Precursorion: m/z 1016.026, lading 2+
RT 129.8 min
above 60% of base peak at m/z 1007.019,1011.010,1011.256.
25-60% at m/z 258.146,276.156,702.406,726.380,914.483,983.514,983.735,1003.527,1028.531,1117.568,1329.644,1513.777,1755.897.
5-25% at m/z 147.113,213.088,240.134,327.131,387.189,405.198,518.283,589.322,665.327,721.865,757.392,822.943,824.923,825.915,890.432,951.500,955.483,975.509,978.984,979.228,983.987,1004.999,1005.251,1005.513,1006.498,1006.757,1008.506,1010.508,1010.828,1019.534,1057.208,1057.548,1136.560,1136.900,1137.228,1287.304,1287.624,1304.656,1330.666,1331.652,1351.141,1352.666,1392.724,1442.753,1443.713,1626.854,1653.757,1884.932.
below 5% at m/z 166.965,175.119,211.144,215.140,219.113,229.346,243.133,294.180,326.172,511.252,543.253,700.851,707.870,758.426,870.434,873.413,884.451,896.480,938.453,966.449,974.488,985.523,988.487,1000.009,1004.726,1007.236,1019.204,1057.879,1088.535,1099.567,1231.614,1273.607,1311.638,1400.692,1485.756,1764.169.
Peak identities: y1 +K at 147.11; y2 +E at 276.16; y3 +E at 405.20; y4 +L at 518.28; y5 +A at 589.32; y6 +L at 702.41; y8 +PD at 914.48; y9 +N at 1028.53; y14++ at 822.94; y16++ +QE at 951.50; b4 at 543.25; b7 +LAY at 890.43; b8 +I at 1003.53; b9 +N at 1117.57; b11 +PD at 1329.64; b11++ at 665.33; b12 +L at 1442.75; b12++ at 721.87; b13 +A at 1513.78; b13++ at 757.39; b14 +L at 1626.85; b15 +E at 1755.90; b16 +E at 1884.93; y2-H2O at 258.15; y3-H2O at 387.19; y8-H2O at 896.48; y9-H2O at 1010.51; b7-NH3 at 873.41; b8-H2O at 985.52; b9-H2O at 1099.57; b11-H2O at 1311.64; parent-H2O++ at 1007.02; int(PD) at 213.09; int(LE-CO) at 215.14; int(LE) at 243.13; int(PDL) at 326.17; int(NPD) at 327.13
Best hit: EQERLAYINPDLALEEK (almost certain)
Mods: none
Calculated monoisotopic mass: 2030.0320 Da
Bonds covered: 12 of 16
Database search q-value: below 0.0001
Source protein: Stress-induced-phosphoprotein 1 (Stip1, Q60864)
Protein positions: 348-364
Species: Mus musculus
Precursor neutral mass: 2030.037 Da
Stretches of unproven order: Q2-E3, L5-Y7, P10-D11

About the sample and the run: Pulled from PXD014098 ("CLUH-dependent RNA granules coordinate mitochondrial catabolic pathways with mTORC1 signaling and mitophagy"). Material from Mus musculus was analysed. Sample conditions: material: primary hepatocytes; genotype: liver-specific Cluh knockout. Peptides were produced with trypsin as the protease. Instrument used: Q Exactive. Fragmentation used: HCD.